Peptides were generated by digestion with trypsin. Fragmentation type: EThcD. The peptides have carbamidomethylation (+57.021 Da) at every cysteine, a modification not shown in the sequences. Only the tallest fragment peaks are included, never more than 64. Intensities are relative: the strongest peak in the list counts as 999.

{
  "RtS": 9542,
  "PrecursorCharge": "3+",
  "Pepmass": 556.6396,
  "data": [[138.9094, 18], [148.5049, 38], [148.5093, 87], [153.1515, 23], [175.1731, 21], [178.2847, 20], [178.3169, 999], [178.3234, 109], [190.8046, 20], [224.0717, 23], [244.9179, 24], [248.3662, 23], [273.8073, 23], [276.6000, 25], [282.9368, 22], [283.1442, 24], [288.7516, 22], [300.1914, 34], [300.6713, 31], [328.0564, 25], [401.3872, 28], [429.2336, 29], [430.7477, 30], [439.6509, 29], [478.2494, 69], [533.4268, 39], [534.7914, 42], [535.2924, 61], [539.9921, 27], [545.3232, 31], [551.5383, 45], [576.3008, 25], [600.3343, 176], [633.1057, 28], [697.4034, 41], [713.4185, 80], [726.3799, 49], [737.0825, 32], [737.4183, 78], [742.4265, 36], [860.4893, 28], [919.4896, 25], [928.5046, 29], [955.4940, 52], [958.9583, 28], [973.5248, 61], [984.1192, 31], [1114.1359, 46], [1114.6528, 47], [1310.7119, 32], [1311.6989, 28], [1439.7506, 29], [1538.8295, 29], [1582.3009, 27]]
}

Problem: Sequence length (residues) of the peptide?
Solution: Peptide length = 14 residues.

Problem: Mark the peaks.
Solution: y5 600.33 | y5^2+ 300.67 | y6 713.42 | y7 860.49 | y7^2+ 430.75 | z6 697.40 | b8 955.49 | c6 726.38 | c11 1310.71 | c12 1439.75 | c13 1538.83 | a2 283.14

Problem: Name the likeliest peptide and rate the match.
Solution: YFALVDVFLPQEVK
P(correct): 99%

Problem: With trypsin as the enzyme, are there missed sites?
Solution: None.

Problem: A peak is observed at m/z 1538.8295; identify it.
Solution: Peak m/z 1538.8295 -> c13: the first 13 residues (YFALVDVFLPQEV), charge 1+.